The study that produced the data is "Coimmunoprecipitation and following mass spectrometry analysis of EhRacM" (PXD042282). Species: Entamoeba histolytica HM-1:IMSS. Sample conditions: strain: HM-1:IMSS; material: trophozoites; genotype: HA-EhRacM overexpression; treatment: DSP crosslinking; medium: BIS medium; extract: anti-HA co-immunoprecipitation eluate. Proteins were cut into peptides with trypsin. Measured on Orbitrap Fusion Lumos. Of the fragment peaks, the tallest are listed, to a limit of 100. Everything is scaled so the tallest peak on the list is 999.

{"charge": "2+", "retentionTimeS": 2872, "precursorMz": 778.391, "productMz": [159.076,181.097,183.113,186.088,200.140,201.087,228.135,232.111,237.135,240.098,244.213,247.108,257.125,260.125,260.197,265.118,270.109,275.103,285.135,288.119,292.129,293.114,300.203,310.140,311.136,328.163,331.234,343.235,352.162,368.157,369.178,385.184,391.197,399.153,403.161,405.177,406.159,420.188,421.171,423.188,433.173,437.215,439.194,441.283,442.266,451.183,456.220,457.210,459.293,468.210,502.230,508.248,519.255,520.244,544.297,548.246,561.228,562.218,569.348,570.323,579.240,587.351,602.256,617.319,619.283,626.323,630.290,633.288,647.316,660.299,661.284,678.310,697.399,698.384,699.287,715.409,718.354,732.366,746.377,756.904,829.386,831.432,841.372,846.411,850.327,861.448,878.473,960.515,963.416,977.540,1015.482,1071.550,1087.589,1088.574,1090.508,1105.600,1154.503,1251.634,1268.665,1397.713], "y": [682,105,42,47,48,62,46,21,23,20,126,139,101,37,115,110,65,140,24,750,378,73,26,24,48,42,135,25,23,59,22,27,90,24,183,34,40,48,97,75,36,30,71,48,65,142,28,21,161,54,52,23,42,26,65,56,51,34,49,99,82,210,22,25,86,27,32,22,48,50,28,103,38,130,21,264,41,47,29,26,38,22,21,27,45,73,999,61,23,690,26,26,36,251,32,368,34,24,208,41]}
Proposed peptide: SAEYQVYQQQALK, 99%
Modified residues: none; Explained intensity: 80%; Cleavages seen: 10 of 12; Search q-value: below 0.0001; From protein: Calponin-homology (CH) domain-containing protein (EHI_156420, C4M4E1); Position in protein: 76-88; Taxon: Entamoeba histolytica
Fragment annotation:
* 260.20 = y2
* 331.23 = y3
* 459.29 = y4
* 587.35 = y5
* 715.41 = y6
* 878.47 = y7
* 977.54 = y8
* 1105.60 = y9
* 1268.67 = y10
* 1397.71 = y11
* 159.08 = b2
* 288.12 = b3
* 451.18 = b4
* 579.24 = b5
* 678.31 = b6
* 841.37 = b7
* 441.28 = y4-H2O
* 442.27 = y4-NH3
* 570.32 = y5-NH3
* 698.38 = y6-NH3
* 861.45 = y7-NH3
* 960.52 = y8-NH3
* 1088.57 = y9-NH3
* 1251.63 = y10-NH3
* 626.32 = y10-NH3++
* 270.11 = b3-H2O
* 433.17 = b4-H2O
* 561.23 = b5-H2O
* 562.22 = b5-NH3
* 660.30 = b6-H2O
* 661.28 = b6-NH3
* 260.13 = a3
* 423.19 = a4
* 200.14 = int. QV-CO
* 201.09 = int. AE
* 228.14 = int. QV
* 257.13 = int. QQ
* 265.12 = int. EY-CO
* 275.10 = int. EY-H2O
* 292.13 = int. YQ
* 293.11 = int. EY
* 328.16 = int. QQA
* 385.18 = int. QQQ
* 391.20 = int. YQV
* 403.16 = int. EYQ-H2O
* 420.19 = int. YQQ
* 421.17 = int. EYQ
* 456.22 = int. QQQA
* 519.26 = int. QVYQ
* 520.24 = int. EYQV
* 548.25 = int. YQQQ